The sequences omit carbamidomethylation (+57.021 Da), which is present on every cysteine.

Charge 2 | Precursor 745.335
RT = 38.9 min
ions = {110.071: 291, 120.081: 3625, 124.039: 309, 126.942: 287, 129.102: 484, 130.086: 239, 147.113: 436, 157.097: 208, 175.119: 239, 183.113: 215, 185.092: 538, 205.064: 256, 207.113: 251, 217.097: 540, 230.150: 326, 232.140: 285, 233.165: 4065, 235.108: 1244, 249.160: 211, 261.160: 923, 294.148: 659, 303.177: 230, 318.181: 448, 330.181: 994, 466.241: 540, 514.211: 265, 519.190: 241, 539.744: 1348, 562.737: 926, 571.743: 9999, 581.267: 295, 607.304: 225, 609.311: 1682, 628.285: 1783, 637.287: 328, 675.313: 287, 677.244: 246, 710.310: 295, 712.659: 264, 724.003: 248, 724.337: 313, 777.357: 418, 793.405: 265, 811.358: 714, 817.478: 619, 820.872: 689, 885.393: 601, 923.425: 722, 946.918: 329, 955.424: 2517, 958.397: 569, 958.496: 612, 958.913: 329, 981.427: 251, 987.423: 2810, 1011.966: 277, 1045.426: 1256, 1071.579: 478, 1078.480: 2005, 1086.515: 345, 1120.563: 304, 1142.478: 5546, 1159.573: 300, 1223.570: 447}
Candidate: FSIPSM(ox)TEDYAGR (confident)
PTMs: oxidation on M6; Monoisotopic mass: 1488.6555 Da; Intensity explained: 58%; Cleavages seen: 11 of 12; Protein's organism: Homo sapiens
Peak assignments:
y1 +R	175.12
y2 +G	232.14
y3 +A	303.18
y4 +Y	466.24
y5 +D	581.27
y6 +E	710.31
y7 +T	811.36
y8 +M(ox)	958.40
y9 +S	1045.43
y10 +P	1142.48
y10++	571.74
y11++ +I	628.29
b2 +FS	235.11
y9-CH4SO	981.43
y9-H2O++	514.21
y10-CH4SO	1078.48
y10-CH4SO++	539.74
y10-H2O++	562.74
b2-H2O	217.10
b3-H2O	330.18
a2	207.11
internal PS-CO	157.10
internal PS	185.09
internal PSM(ox)TED	677.24
Imm-F	120.08

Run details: The sample was sourced from Homo sapiens. Conditions of this sample: material: PBMC-derived macrophages; treatment: untreated; time: 48 h; medium: RPMI-1640 with 5% human serum and M-CSF. The enzyme used for digestion was trypsin. The peptide ions were fragmented by HCD; the mass spectrometer was Orbitrap Exploris 480.